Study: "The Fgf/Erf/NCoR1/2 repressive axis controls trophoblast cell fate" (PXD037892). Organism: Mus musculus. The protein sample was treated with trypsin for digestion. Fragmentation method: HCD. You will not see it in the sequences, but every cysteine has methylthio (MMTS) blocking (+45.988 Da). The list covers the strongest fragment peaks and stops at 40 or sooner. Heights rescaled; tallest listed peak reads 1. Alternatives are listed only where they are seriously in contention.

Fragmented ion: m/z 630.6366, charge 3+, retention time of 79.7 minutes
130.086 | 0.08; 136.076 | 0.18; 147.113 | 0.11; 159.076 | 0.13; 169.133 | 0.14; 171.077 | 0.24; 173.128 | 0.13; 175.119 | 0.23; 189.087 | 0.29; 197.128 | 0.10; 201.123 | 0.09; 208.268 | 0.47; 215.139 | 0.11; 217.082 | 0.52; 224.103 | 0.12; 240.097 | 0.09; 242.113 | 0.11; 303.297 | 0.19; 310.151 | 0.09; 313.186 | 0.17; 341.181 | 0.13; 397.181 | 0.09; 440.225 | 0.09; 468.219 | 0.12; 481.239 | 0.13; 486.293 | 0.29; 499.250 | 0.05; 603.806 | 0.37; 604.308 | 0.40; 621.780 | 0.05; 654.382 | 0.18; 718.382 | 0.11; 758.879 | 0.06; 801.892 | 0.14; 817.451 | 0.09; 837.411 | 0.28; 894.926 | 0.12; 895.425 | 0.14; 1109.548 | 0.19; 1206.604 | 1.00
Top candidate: TDASTAHPPFYYNIHR
Confidence: good, 90%
PTMs: none
Theoretical neutral mass: 1888.8856 Da
Precursor error: +1.2 ppm
Backbone bonds with an ion: 6 of 15
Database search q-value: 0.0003
From protein: tRNA (guanine(27)-N(2))-dimethyltransferase (Trmt1l, A2RSY6)
Order not shown by the fragments: S4-H7, P9-H15
What each peak is: 1206.604 is y9, 217.082 is b2, 604.308 is y9++ 13C, 603.806 is y9++, 189.087 is a2, 837.411 is y14++, 175.119 is y1, 1109.548 is y8, 136.076 is imm Y, 895.425 is y15++ 13C, 801.892 is y13++, 159.076 is int(AS), 894.926 is y15++, 310.151 is int(TAH), 397.181 is int(STAH)